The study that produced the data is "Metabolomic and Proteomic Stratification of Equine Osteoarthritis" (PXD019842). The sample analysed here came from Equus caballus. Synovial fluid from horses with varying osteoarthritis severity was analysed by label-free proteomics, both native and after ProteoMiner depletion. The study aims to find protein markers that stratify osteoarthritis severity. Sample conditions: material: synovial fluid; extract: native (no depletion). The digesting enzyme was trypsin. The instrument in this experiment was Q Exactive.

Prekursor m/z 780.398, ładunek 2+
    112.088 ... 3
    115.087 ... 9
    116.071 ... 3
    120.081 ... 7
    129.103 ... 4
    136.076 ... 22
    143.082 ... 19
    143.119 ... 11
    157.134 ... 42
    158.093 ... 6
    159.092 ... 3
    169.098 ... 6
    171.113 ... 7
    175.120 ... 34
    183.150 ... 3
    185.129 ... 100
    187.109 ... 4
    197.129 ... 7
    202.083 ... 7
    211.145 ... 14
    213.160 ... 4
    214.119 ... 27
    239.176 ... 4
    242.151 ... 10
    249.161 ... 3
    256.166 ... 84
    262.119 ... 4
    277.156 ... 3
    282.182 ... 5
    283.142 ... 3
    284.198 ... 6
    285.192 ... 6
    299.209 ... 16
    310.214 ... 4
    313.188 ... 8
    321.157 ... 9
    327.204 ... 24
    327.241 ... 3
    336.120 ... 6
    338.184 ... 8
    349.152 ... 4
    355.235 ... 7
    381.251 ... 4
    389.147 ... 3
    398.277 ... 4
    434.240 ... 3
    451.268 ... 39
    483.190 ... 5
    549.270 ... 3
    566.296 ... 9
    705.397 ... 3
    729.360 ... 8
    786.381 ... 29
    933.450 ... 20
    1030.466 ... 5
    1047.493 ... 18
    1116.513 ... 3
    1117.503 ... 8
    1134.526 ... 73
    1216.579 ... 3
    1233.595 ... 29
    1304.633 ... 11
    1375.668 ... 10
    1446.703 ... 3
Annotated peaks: 175.120 (y1+) | 338.184 (y2+) | 451.268 (y3+) | 566.296 (y4+) | 729.360 (y5+) | 786.381 (y6+) | 933.450 (y7+) | 1047.493 (y8+) | 1134.526 (y9+) | 1233.595 (y10+) | 1304.633 (y11+) | 1375.668 (y12+) | 1446.703 (y13+) | 185.129 (b2+) | 256.166 (b3+) | 327.204 (b4+) | 158.093 (y1-NH3+) | 321.157 (y2-NH3+) | 434.240 (y3-NH3+) | 549.270 (y4-NH3+) | 1030.466 (y8-NH3+) | 1116.513 (y9-H2O+) | 1117.503 (y9-NH3+) | 1216.579 (y10-NH3+) | 157.134 (a2+) | 299.209 (a4+) | 115.087 (internal AA-CO) | 143.082 (internal AA) | 143.119 (internal AV-CO) | 169.098 (internal VS-H2O) | 171.113 (internal AV) | 187.109 (internal VS) | 202.083 (internal SN) | 214.119 (internal AAA) | 242.151 (internal AAV) | 249.161 (internal LY-CO) | 262.119 (internal NF) | 277.156 (internal LY) | 313.188 (internal AAAV) | 336.120 (internal GYD) | 349.152 (internal SNF) | 483.190 (internal FGYD) | 112.088 (imm R-NH3) | 120.081 (imm F) | 136.076 (imm Y)
Proposed peptides:
#1 LAAAVSNFGYDLYR: very strong
PTMs: none
Elemental formula: C72H106N18O21
Explained intensity: 90%
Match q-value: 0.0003
Precursor neutral mass: 1558.781 Da
Order not fixed by the main ion series: none